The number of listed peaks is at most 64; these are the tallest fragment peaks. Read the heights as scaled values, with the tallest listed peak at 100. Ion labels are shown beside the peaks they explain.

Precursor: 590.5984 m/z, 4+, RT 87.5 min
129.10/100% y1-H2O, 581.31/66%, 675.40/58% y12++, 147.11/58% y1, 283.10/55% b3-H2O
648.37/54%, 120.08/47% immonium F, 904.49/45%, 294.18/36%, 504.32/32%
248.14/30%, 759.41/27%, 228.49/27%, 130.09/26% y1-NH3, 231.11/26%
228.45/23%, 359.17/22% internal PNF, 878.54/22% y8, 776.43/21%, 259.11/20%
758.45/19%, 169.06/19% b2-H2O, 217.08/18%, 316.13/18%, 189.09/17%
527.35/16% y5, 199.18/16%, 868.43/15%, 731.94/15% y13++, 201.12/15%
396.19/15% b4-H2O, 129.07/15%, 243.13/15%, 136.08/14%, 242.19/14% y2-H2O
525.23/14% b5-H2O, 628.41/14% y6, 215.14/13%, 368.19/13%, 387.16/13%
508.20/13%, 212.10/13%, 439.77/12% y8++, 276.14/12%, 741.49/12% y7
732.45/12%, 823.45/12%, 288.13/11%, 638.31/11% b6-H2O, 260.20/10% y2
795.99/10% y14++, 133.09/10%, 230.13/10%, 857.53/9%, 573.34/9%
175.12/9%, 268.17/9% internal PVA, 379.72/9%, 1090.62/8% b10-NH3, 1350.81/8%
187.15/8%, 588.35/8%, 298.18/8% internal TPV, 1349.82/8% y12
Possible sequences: {"EGNLELLKIPNFLHLTPVAIK": "very likely, 90%"}
Mods: none; Theoretical neutral mass: 2358.3675 Da; Precursor error: -1.3 ppm; Share of listed intensity explained: 43%; Bond coverage: 9 of 20; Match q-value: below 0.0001; From protein: Small ribosomal subunit protein mS35 (MRPS35, P82673); Organism: Homo sapiens; Stretches of unproven order: E1-L7, P10-L13, P17-A19

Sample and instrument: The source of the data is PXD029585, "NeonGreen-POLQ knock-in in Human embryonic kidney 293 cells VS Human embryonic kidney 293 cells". Source species: Homo sapiens. Recorded for this sample: strain: HEK-293T; material: nuclear extract; extract: mNeonGreen-Trap immunoprecipitation. The sample was digested using trypsin. MS2 spectra: HCD, acquired on Orbitrap Exploris 480.